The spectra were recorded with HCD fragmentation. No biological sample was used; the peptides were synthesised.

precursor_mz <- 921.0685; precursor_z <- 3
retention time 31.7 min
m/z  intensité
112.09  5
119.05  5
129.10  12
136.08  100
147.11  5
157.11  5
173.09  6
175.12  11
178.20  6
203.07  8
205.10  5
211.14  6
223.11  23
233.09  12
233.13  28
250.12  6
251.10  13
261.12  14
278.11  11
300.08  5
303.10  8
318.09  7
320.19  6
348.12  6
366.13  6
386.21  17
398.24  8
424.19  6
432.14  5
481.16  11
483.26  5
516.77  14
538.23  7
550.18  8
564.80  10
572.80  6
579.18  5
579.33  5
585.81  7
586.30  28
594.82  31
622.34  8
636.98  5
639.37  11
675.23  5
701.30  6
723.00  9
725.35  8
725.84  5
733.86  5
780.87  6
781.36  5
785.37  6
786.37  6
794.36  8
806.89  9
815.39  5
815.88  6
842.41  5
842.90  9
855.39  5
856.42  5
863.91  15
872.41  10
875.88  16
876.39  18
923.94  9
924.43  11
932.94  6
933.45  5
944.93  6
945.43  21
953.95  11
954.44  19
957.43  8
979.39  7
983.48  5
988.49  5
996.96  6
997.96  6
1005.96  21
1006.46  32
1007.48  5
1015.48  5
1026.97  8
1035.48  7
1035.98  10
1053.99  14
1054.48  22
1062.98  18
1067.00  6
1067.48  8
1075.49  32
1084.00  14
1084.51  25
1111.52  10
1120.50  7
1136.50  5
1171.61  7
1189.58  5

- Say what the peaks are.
  m/z 175.12: y(1)
m/z 386.21: y(4)
m/z 639.37: y(6)
m/z 320.19: y(6)++
m/z 398.24: y(7)++
m/z 594.82: y(10)++
m/z 733.86: y(12)++
m/z 815.39: y(13)++
m/z 872.41: y(14)++
m/z 953.95: y(15)++
m/z 1035.48: y(16)++
m/z 1084.00: y(17)++
m/z 251.10: b(2)
m/z 366.13: b(3)
m/z 481.16: b(4)
m/z 157.11: y(1)-H2O
m/z 622.34: y(6)-NH3
m/z 1171.61: y(10)-NH3
m/z 585.81: y(10)-H2O++
m/z 586.30: y(10)-NH3++
m/z 725.35: y(12)-NH3++
m/z 806.89: y(13)-NH3++
m/z 863.91: y(14)-NH3++
m/z 944.93: y(15)-H2O++
m/z 945.43: y(15)-NH3++
m/z 1026.97: y(16)-NH3++
m/z 1075.49: y(17)-NH3++
m/z 233.09: b(2)-H2O
m/z 348.12: b(3)-H2O
m/z 675.23: b(6)-NH3
m/z 223.11: a(2)
m/z 203.07: internal SD
m/z 233.13: internal PY-CO
m/z 250.12: internal YN-CO
m/z 261.12: internal PY
m/z 278.11: internal YN
m/z 300.08: internal SDD-H2O
m/z 318.09: internal SDD
m/z 424.19: internal PYY
m/z 432.14: internal SDDN
m/z 538.23: internal NPYY
m/z 112.09: immonium R-NH3
m/z 136.08: immonium Y
m/z 954.44: y(15)++ 13C
m/z 1035.98: y(16)++ 13C
m/z 1084.51: y(17)++ 13C

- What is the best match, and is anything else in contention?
  YSDDNPYYNYYDTYERPRPGGR
Certainty: almost certain

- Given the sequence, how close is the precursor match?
  We calculate m/z 921.0686, so the error is -0.1 ppm.

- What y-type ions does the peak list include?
  y1, y4, y6, y7, y10, y12, y13, y14, y15, y16 and y17.

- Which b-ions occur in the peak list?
  b2, b3 and b4.

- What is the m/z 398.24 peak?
  The ion observed at m/z 398.24 is y(7)++. It represents the last 7 residues (RPRPGGR), charge 2+.